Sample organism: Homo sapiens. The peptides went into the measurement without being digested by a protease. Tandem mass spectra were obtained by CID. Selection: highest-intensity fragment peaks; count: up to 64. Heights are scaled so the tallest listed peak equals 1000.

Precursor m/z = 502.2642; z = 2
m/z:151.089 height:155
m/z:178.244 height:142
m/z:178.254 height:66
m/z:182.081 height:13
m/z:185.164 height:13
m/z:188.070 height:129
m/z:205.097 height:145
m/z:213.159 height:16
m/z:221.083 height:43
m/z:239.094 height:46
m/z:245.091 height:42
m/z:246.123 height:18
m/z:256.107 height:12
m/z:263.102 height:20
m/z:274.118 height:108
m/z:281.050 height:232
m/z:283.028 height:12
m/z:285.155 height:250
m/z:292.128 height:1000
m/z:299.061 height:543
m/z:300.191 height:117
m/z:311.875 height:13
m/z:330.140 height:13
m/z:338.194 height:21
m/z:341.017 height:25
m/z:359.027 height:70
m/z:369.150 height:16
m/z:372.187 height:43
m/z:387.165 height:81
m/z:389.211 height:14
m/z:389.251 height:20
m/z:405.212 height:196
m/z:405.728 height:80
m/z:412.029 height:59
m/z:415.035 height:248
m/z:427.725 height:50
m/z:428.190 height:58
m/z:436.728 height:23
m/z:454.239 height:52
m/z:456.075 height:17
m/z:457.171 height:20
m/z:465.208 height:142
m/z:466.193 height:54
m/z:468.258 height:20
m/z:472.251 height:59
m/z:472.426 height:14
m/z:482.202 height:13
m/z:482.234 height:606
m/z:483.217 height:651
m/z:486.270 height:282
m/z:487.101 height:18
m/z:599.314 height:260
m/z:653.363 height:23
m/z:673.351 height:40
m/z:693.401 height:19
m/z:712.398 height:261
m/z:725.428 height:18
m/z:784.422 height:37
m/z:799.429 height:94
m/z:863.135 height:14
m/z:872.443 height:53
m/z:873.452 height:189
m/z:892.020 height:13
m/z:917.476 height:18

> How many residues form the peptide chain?
It contains 9 residues.

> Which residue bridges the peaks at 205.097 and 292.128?
Difference 87.031, in line with serine (S) (residue mass 87.032).

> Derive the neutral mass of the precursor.
1002.514 Da, the result of (m/z minus 1.00728) times 2.

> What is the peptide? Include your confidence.
#1 SQNGIVLSW, 99%

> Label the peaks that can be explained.
  185.164 internal IV-CO
  205.097 y1
  213.159 internal IV
  274.118 y2-H2O
  285.155 internal NGI
  292.128 y2
  300.191 internal VLS
  330.140 b3
  369.150 b4-H2O
  387.165 b4
  405.212 y3
  482.234 b5-H2O
  483.217 b5-NH3
  486.270 y4-H2O
  599.314 b6
  712.398 b7
  799.429 b8

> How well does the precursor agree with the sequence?
The calculated m/z comes out at 502.2640, for an error of +0.4 ppm.